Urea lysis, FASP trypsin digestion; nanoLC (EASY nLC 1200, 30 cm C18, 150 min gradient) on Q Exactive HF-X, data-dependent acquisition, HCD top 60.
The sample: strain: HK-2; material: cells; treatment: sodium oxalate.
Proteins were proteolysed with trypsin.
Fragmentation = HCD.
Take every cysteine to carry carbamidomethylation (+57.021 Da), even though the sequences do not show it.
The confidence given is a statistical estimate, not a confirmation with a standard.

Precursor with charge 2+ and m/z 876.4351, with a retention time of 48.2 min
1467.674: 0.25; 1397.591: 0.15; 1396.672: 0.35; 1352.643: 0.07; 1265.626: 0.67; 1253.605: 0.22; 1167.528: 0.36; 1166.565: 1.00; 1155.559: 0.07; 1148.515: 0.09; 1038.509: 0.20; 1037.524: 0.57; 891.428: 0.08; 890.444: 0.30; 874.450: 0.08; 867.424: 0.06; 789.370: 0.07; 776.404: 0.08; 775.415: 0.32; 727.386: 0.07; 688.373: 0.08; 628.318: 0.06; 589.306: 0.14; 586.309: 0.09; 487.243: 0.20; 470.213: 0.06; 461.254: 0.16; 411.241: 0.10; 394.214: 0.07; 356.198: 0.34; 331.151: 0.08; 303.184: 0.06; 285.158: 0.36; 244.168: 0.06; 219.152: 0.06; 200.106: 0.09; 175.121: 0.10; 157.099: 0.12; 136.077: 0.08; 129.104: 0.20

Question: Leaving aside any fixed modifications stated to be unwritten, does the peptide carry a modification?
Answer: None.

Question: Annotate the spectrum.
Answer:
175.121: y(1) +R
303.184: y(2) +Q
461.254: y(4) +SA
589.306: y(5) +Q
688.373: y(6) +V
775.415: y(7) +S
890.444: y(8) +D
1037.524: y(9) +F
1166.565: y(10) +E
1265.626: y(11) +V
1396.672: y(12) +M
157.099: b(2) +GV
285.158: b(3) +Q
356.198: b(4) +A
487.243: b(5) +M
586.309: b(6) +V
789.370: y(14)-18^2
470.213: b(5)-17
129.104: a(2)
867.424: precursor-18^2
200.106: int. QA

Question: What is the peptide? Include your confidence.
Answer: GVQAMVEFDSVQSAQR
Estimated probability: 99%

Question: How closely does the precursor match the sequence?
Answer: The calculated value is m/z 876.4227, and the resulting error is +14.2 ppm.

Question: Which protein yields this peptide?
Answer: Heterogeneous nuclear ribonucleoprotein L (HNRNPL, P14866), residues 231 to 246.

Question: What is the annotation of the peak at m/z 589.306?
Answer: The peak at m/z 589.306 is the ion y(5), which here means the last 5 residues (QSAQR), charge 1+.

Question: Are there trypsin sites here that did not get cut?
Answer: Zero missed sites.